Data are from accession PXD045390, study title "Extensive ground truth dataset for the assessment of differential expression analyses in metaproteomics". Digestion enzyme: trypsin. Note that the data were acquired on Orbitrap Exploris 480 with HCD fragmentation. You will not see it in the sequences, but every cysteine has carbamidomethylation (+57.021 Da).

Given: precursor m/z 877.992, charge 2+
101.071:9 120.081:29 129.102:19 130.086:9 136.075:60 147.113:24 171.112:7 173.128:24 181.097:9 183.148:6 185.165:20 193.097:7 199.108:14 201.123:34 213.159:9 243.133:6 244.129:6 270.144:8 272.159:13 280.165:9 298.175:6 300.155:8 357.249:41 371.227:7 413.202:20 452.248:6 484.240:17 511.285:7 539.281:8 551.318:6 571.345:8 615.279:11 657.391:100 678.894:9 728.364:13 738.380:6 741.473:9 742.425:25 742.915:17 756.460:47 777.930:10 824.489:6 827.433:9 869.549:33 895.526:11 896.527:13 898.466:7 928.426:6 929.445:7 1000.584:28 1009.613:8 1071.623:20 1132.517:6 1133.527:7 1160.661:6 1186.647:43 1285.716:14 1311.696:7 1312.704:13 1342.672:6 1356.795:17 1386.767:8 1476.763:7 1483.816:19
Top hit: TVAPTVDAMIVPGSGLVK
Certainty: 99%
Backbone bonds with an ion: 11 of 17
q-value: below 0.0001
Observed mass: 1753.969 Da
Order not shown by the fragments: T1-V2, P12-V17
Assignments: y7+ 657.391 | y8+ 756.460 | y12+ 1186.647 | b2+ 201.123 | y9+ 869.549 | y10+ 1000.584 | y1+ 147.113 | a2+ 173.128 | PTVD internal 413.202 | IV-CO internal 185.165 | y11+ 1071.623 | y1-H2O+ 129.102 | y15+ 1483.816 | PTVDA internal 484.240 | y13+ 1285.716 | PT internal 199.108 | b3+ 272.159 | PTVDAM internal 615.279 | y16++ 777.930 | y1-NH3+ 130.086 | PT-H2O internal 181.097 | PTV-H2O internal 280.165 | IV internal 213.159 | y14+ 1386.767 | APT internal 270.144 | VA internal 171.112 | PGSGLV internal 511.285 | PTV internal 298.175 | b6-H2O+ 551.318 | b5-H2O+ 452.248